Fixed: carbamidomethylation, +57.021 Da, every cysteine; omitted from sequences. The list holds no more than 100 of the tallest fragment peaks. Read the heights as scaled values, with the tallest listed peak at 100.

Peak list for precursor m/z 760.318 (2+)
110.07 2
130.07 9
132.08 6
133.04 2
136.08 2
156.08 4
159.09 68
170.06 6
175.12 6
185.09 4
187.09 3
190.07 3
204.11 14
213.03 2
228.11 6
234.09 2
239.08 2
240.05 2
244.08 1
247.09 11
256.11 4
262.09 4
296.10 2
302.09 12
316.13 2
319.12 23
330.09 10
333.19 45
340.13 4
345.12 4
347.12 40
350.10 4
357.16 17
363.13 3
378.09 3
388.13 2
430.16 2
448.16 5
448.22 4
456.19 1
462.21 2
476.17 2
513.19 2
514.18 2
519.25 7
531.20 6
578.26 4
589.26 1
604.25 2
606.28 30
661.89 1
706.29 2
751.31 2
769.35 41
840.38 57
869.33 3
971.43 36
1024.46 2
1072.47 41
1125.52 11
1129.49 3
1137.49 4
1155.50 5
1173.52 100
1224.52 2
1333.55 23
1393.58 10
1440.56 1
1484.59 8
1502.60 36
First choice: WCTTMAYSADGTR
Assignment confidence: secure
Mods: only the fixed ones | Bond coverage: 11 of 12 | Order taken from the database: G11-T12
Matched peaks: 133.04 = imm C(cam) | 136.08 = imm Y | 159.09 = imm W | 175.12 = y1+ | 234.09 = int(CT-CO) | 244.08 = int(CT-H2O) | 262.09 = int(CT) | 319.12 = a2+ | 333.19 = y3+ | 345.12 = int(CTT-H2O) | 347.12 = b2+ | 363.13 = int(CTT) | 430.16 = b3-H2O+ | 448.22 = y4+ | 519.25 = y5+ | 531.20 = b4-H2O+ | 578.26 = y11-H2O++ | 589.26 = y6-NH3+ | 606.28 = y6+ | 751.31 = parent-H2O++ | 769.35 = y7+ | 840.38 = y8+ | 971.43 = y9+ | 1072.47 = y10+ | 1155.50 = y11-H2O+ | 1173.52 = y11+ | 1333.55 = y12+

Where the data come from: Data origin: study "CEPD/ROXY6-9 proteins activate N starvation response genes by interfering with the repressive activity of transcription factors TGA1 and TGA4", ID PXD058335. The analysed material came from Arabidopsis thaliana. Sample details: strain: Col-0; material: root; treatment: biotin 150 µM, 1 h; extract: streptavidin pull-down of biotinylated proteins. Proteins were digested with trypsin. Which instrument? Q Exactive HF. The peak lists were processed by MaxQuant, which moves fragments of known charge to their 1+ m/z.